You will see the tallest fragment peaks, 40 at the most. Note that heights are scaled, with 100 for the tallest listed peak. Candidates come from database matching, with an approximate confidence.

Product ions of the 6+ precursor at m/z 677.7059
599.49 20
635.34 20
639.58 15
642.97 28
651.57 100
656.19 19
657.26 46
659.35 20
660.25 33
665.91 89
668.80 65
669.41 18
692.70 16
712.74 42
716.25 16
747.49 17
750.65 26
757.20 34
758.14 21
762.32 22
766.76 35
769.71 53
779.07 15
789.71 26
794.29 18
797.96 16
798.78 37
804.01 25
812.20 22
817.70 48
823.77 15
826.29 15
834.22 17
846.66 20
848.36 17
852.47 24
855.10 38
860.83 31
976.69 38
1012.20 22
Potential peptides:
#1 NTTQLVLTQAEIAVEGSGLLAPQTIDISSPIKPGDEVKK, probability 90%
Molecular formula: C178H302N46O61
Explained intensity: 30%
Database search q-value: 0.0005
Assigned peaks:
y22³⁺: 769.71
y24³⁺: 817.70
b6: 657.26
y20³⁺: 712.74
y18²⁺: 976.69
y23³⁺: 798.78
y25³⁺: 860.83
y21³⁺: 750.65
y19²⁺: 1012.20
y11²⁺: 599.49

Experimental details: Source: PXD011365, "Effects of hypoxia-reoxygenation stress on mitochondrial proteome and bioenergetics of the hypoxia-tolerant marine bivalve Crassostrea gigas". The material is from Magallana gigas. Sample details: material: gill mitochondria; extract: phosphoprotein-enriched mitochondrial proteins. Cleaved with trypsin. Low-resolution MS/MS; allow 0.5 m/z on fragment masses.